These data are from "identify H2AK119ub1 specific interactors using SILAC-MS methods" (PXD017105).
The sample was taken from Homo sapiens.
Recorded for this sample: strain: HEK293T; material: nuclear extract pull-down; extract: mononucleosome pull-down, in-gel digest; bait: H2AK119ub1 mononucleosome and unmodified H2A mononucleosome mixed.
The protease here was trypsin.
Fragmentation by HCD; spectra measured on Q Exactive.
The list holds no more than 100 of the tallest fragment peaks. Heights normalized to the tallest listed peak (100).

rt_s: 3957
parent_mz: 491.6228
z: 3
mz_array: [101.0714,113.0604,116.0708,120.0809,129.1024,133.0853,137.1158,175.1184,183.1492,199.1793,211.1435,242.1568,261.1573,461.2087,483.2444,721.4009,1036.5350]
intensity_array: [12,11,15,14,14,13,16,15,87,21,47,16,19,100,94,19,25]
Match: IPLLSDLTHQISK(+8) (more likely than not, 80%)
Assignments:
a2	183.1492
b2	211.1435
y9	1036.5350
y6	721.4009
y2	242.1568
y1-H2O	137.1158
imm(Q)	101.0714